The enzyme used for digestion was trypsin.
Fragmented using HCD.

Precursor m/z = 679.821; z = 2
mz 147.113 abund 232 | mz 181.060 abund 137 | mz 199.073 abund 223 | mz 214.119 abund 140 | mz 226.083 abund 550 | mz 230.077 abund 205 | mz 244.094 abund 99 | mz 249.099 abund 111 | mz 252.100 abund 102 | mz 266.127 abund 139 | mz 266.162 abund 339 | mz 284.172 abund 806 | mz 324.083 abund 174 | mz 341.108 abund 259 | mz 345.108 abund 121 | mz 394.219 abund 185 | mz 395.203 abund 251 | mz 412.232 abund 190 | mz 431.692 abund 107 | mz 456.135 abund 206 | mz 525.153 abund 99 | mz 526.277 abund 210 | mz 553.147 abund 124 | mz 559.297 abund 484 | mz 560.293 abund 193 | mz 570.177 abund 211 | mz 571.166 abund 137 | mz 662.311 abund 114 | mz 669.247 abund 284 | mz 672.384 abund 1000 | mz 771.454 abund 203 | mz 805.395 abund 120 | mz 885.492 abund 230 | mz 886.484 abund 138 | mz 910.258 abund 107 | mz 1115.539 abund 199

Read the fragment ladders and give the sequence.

The precursor ion at m/z 679.821 carries charge 2+, so its neutral mass is 1357.627 Da.

y series, read from the C-terminus, beginning at water plus a proton (19.018):
y1 147.113: +128.095 = K
y2 284.172: +137.059 = H
y3 412.232: +128.060 = Q
y4 559.297: +147.065 = F
y5 672.384: +113.087 = L/I
y6 771.454: +99.070 = V
y7 885.492: +114.038 = N
y9 1115.539: +230.047 = maybe D + D
What remains between the final y ion and the whole peptide (MH+)? 243.10 = possibly D + Q, or E + N, or G + W (order not shown)

From these steps alone: <243.10><230.047>NVLFQHK. Leu and Ile weigh the same, so both are written L.

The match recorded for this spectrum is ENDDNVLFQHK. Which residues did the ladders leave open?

Gap 243.10 -> EN (243.086)
Gap 230.047 -> DD (230.054)
Peptide mass: 1357.626 Da (calculated).

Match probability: 99%
Fragment annotation:
* 147.113 = y1
* 214.119 = internal NV
* 226.083 = b2-H2O
* 230.077 = internal ND
* 244.094 = b2
* 266.127 = internal QH
* 266.162 = y2-H2O
* 284.172 = y2
* 341.108 = b3-H2O
* 394.219 = y3-H2O
* 395.203 = y3-NH3
* 412.232 = y3
* 456.135 = b4-H2O
* 526.277 = internal LFQH
* 559.297 = y4
* 570.177 = b5-H2O
* 571.166 = b5-NH3
* 669.247 = b6-H2O
* 672.384 = y5
* 771.454 = y6
* 885.492 = y7
* 1115.539 = y9